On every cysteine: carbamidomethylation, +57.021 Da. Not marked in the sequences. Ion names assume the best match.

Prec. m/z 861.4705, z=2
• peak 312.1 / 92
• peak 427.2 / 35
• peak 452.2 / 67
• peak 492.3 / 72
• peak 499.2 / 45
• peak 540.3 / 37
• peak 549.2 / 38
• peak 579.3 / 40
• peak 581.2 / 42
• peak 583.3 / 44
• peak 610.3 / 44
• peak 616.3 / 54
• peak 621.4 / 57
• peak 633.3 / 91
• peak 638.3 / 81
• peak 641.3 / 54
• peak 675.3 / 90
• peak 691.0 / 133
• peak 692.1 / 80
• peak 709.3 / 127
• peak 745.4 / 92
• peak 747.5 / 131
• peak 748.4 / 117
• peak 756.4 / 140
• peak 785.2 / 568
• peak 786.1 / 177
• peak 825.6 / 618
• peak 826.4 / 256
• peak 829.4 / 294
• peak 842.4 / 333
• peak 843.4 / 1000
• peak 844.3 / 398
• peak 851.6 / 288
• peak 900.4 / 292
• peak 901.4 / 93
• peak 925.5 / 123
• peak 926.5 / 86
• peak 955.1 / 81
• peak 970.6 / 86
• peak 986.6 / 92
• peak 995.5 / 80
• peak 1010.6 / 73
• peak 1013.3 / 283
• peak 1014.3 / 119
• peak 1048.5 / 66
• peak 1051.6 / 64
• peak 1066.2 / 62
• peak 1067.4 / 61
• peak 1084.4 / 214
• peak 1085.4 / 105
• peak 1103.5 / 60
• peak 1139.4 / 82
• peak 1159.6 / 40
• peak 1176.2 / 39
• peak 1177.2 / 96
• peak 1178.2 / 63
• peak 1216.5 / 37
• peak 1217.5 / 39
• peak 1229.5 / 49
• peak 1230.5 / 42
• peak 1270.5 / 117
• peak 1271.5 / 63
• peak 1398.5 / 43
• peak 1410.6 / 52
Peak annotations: y2 312.1 | y3 427.2 | b4 452.2 | y4 540.3 | a5 610.3 | b5-NH3 621.4 | b5 638.3 | y5 641.3 | b6 709.3 | y13 2+ 756.4 | y7 829.4 | y8 900.4 | y8 iso1 901.4 | y9-H2O 995.5 | y9 1013.3 | y9 iso1 1014.3 | y10-NH3 1067.4 | y10 1084.4 | y10 iso1 1085.4 | y11 1270.5 | y11 iso1 1271.5 | y12 1398.5 | b13 1410.6
Interpretation: PILQWAIASTTLDHR [99%]
Mods: none
Chemical formula: C78H124N22O22
Calculated mass: 1720.9261 Da
Cleavages seen: 11 of 14
Precursor neutral mass: 1720.926 Da
Residues whose order the peaks leave open: P1-I2, S9-T10, H14-R15

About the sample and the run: The sample was sourced from Homo sapiens. Conditions of this sample: strain: 293T; material: cell lysate; extract: streptavidin affinity purification. Peptides were produced with trypsin as the protease. Instrument = LTQ Orbitrap Velos. Low-resolution MS/MS; allow 0.5 m/z on fragment masses.